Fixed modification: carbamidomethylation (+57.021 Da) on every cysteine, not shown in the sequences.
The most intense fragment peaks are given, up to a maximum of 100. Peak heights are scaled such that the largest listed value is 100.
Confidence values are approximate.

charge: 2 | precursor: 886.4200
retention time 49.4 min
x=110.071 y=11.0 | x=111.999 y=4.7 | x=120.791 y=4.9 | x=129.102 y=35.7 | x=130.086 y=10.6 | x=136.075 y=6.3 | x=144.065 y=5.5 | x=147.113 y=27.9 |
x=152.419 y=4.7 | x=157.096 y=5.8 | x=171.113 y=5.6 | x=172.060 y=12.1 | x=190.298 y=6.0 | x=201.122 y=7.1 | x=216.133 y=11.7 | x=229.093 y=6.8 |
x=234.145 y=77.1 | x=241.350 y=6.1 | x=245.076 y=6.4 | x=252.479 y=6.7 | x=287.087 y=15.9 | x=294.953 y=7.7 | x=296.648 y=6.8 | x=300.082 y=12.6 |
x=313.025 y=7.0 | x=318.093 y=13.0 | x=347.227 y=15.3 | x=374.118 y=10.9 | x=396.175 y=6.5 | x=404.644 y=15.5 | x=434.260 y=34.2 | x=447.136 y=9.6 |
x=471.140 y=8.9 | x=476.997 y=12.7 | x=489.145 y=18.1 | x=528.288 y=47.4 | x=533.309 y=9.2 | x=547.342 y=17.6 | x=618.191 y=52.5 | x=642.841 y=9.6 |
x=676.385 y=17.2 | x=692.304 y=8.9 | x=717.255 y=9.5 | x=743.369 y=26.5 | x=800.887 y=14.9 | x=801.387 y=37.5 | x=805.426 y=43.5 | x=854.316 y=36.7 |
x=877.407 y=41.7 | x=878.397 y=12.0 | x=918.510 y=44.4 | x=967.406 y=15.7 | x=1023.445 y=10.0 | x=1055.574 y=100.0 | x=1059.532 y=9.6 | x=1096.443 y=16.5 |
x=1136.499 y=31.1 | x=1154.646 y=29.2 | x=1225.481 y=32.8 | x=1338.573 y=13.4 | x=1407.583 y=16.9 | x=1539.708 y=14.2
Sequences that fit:
#1 [Acetyl]-EDSDEVHLEELSLSK, probability 90%
Modifications: acetylation on the N-terminus
Formula: C74H118N18O32
Precursor error: +5.4 ppm
Explained intensity: 78%
Bonds covered: 14 of 14
From protein: Lymphocyte-specific protein 1 (LSP1, P33241)
Precursor neutral mass: 1770.825 Da
Order taken from the database: none
Ion assignments: 110.071 imm(H); 129.102 y1-H2O; 130.086 y1-NH3; 144.065 a1; 147.113 y1; 172.060 b1; 201.122 LS internal; 216.133 y2-H2O; 234.145 y2; 245.076 DE internal; 287.087 b2; 300.082 DSD-H2O internal; 318.093 DSD internal; 347.227 y3; 374.118 b3; 434.260 y4; 447.136 DSDE internal; 471.140 b4-H2O; 489.145 b4; 528.288 y9++; 547.342 y5; 618.191 b5; 676.385 y6; 717.255 b6; 743.369 y13++; 800.887 y14++; 805.426 y7; 854.316 b7; 877.407 parent-H2O++; 918.510 y8; 967.406 b8; 1055.574 y9; 1096.443 b9; 1154.646 y10; 1225.481 b10; 1338.573 b11; 1407.583 b12-H2O

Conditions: Organism(s): Homo sapiens. Proteolysis: trypsin. Fragmentation was done with HCD.